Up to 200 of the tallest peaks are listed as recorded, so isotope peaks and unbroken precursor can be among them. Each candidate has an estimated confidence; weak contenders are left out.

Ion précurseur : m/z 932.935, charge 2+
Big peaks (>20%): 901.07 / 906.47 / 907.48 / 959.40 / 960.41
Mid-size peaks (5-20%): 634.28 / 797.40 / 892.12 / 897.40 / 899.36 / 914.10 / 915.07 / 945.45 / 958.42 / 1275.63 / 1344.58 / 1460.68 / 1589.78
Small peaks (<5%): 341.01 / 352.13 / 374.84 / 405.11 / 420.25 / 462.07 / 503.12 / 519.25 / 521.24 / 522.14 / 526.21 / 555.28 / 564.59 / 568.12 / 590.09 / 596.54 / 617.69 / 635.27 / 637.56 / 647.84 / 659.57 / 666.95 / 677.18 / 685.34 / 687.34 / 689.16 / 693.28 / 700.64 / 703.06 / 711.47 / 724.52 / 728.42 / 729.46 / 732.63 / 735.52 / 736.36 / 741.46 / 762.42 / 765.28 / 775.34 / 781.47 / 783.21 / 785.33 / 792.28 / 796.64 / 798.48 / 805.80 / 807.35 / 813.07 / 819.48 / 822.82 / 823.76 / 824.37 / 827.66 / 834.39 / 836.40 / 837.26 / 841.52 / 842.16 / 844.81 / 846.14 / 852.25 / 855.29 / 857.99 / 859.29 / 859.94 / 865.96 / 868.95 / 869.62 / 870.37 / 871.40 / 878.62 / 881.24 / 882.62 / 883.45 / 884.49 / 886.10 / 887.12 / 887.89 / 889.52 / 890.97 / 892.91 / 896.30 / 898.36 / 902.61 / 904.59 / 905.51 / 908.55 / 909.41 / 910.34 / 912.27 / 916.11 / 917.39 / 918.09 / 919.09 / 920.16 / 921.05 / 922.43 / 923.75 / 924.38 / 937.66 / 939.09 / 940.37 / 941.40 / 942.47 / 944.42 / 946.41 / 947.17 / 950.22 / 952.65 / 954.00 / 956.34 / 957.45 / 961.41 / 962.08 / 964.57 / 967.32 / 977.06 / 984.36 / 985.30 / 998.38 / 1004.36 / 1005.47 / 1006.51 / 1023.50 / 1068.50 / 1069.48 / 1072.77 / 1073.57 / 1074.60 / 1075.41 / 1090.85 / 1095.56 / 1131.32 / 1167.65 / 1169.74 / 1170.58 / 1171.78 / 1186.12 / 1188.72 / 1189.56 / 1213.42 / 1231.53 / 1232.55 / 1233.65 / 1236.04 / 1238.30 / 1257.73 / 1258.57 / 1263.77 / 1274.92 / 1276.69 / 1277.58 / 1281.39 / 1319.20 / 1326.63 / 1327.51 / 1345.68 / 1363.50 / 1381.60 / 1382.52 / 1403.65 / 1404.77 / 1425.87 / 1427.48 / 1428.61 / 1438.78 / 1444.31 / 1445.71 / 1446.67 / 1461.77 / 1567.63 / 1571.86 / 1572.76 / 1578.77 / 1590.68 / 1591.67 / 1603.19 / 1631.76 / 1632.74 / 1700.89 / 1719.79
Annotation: 521.24 y5, 634.28 y6, 797.40 y7, 960.41 y8, 1073.57 y9, 1188.72 y10, 1275.63 y11, 1460.68 y13, 1589.78 y14, 792.28 b7, 905.51 b8, 1068.50 b9, 1231.53 b10, 1344.58 b11, 1631.76 b14, 1572.76 y14-17, 522.14 y5 13C, 635.27 y6 13C, 798.48 y7 13C, 961.41 y8 13C, 1069.48 b9 13C, 1074.60 y9 13C, 1189.56 y10 13C, 1232.55 b10 13C, 1276.69 y11 13C, 1345.68 b11 13C, 1461.77 y13 13C, 1590.68 y14 13C, 1632.74 b14 13C
Peptide: M[Oxidation]KEGQSDIYYITGESK, 99%
PTMs: oxidation on M1
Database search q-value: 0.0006
Protein: Histidine kinase/HSP90-like ATPase domain-containing protein (KP509_07G049900, A0A8T2U9T2)
Protein positions: 456-471
Species: Ceratopteris richardii
Order taken from the database: M1-K2, G4-Q5, T12-E14, S15-K16

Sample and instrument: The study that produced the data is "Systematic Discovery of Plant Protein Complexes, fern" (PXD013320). Species sampled: Ceratopteris richardii. Conditions of this sample: run type: fraction series; material: frond extract; extract: native extract, size exclusion chromatography. Proteolysis: trypsin. Tandem mass spectra were obtained on Orbitrap Fusion. Fragment masses are of low resolution, good to about 0.5 m/z.